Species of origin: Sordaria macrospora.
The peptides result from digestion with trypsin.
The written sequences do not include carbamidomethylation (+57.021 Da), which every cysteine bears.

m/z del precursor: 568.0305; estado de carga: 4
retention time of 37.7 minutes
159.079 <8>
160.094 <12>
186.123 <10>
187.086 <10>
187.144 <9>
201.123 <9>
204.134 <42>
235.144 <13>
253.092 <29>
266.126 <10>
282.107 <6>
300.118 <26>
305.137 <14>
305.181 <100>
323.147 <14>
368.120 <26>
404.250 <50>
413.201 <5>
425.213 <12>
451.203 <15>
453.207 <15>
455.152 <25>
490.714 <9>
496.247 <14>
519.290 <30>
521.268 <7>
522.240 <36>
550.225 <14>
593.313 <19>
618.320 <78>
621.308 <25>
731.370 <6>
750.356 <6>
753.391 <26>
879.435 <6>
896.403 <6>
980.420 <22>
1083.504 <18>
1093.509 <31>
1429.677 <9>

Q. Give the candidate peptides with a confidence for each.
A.
#1 GQHQAVLTDHVNESWYVTGK (prob. 99%)

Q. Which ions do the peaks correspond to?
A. 186.12: y2-H2O; 201.12: internal VT; 204.13: y2; 253.09: internal DH; 266.13: internal QH; 305.14: b3-H2O; 305.18: y3; 323.15: b3; 404.25: y4; 451.20: b4; 453.21: internal TDHV; 522.24: b5; 593.31: a6; 621.31: b6; 753.39: y6; 1083.50: y9; 1429.68: b13

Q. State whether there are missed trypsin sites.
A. There are none.

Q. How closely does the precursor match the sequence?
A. Calculated m/z: 568.0304; error: +0.2 ppm.

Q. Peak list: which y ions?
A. y2, y3, y4, y6 and y9.

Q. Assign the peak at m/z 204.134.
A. The ion at m/z 204.134 is y2, corresponding to the last 2 residues (GK), charge 1+.